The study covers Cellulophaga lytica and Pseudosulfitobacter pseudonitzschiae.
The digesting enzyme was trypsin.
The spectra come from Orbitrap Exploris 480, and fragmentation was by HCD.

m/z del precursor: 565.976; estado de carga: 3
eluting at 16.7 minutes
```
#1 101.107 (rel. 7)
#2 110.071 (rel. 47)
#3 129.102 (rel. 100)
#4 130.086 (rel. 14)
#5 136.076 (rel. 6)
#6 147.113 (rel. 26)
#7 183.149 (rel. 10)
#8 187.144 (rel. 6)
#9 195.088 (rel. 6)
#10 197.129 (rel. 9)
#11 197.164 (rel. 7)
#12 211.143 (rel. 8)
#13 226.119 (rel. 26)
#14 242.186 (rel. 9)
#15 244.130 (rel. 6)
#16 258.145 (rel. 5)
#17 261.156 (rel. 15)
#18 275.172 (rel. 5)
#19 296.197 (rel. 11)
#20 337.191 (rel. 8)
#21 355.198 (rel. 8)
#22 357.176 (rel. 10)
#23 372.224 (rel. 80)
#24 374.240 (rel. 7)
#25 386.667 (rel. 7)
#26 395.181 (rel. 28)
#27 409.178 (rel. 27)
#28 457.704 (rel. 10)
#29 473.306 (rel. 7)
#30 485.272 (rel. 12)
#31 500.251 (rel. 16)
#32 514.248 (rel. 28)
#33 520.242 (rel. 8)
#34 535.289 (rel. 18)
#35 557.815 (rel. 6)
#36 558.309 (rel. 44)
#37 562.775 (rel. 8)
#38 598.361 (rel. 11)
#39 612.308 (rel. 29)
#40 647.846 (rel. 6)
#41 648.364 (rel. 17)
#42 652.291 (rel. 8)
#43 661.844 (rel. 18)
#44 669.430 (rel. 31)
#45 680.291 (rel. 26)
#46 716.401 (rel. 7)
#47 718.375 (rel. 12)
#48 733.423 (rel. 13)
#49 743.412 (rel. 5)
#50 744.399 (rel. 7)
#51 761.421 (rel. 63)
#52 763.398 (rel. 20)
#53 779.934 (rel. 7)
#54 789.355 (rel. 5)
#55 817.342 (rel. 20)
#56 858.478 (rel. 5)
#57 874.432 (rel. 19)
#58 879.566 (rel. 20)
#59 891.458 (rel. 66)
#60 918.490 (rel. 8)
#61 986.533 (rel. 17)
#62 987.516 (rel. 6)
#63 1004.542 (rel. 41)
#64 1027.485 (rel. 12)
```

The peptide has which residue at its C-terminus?
K, lysine.

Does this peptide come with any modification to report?
No, none.

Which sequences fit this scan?
HGAHNYHPLPVVLNK 99%

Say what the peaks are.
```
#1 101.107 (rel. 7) Imm-K
#2 110.071 (rel. 47) Imm-H
#3 129.102 (rel. 100) y1-H2O
#4 130.086 (rel. 14) y1-NH3
#5 136.076 (rel. 6) Imm-Y
#6 147.113 (rel. 26) y1
#7 183.149 (rel. 10) n/a
#8 187.144 (rel. 6) n/a
#9 195.088 (rel. 6) b2
#10 197.129 (rel. 9) n/a
#11 197.164 (rel. 7) n/a
#12 211.143 (rel. 8) n/a
#13 226.119 (rel. 26) n/a
#14 242.186 (rel. 9) n/a
#15 244.130 (rel. 6) y2-NH3
#16 258.145 (rel. 5) n/a
#17 261.156 (rel. 15) y2
#18 275.172 (rel. 5) n/a
#19 296.197 (rel. 11) internal PVV
#20 337.191 (rel. 8) n/a
#21 355.198 (rel. 8) n/a
#22 357.176 (rel. 10) n/a
#23 372.224 (rel. 80) n/a
#24 374.240 (rel. 7) y3
#25 386.667 (rel. 7) n/a
#26 395.181 (rel. 28) n/a
#27 409.178 (rel. 27) b7(2+)
#28 457.704 (rel. 10) b8(2+)
#29 473.306 (rel. 7) y4
#30 485.272 (rel. 12) n/a
#31 500.251 (rel. 16) n/a
#32 514.248 (rel. 28) b9(2+)
#33 520.242 (rel. 8) n/a
#34 535.289 (rel. 18) n/a
#35 557.815 (rel. 6) n/a
#36 558.309 (rel. 44) n/a
#37 562.775 (rel. 8) b10(2+)
#38 598.361 (rel. 11) n/a
#39 612.308 (rel. 29) b11(2+)
#40 647.846 (rel. 6) n/a
#41 648.364 (rel. 17) n/a
#42 652.291 (rel. 8) a6
#43 661.844 (rel. 18) b12(2+)
#44 669.430 (rel. 31) y6
#45 680.291 (rel. 26) b6
#46 716.401 (rel. 7) n/a
#47 718.375 (rel. 12) n/a
#48 733.423 (rel. 13) n/a
#49 743.412 (rel. 5) n/a
#50 744.399 (rel. 7) n/a
#51 761.421 (rel. 63) n/a
#52 763.398 (rel. 20) n/a
#53 779.934 (rel. 7) y14(2+)
#54 789.355 (rel. 5) a7
#55 817.342 (rel. 20) b7
#56 858.478 (rel. 5) n/a
#57 874.432 (rel. 19) n/a
#58 879.566 (rel. 20) y8
#59 891.458 (rel. 66) n/a
#60 918.490 (rel. 8) n/a
#61 986.533 (rel. 17) n/a
#62 987.516 (rel. 6) n/a
#63 1004.542 (rel. 41) n/a
#64 1027.485 (rel. 12) b9
```
Another precursor seems to contribute: KIQDLYPQK (2+), giving b2 at 242.186, y2 at 275.172, y3 at 372.224, b4 at 485.272, y4 at 535.289, b5 at 598.361, b6 at 761.421, y6 at 763.398, b7 at 858.478, y7 at 891.458, b8 at 986.533, y8 at 1004.542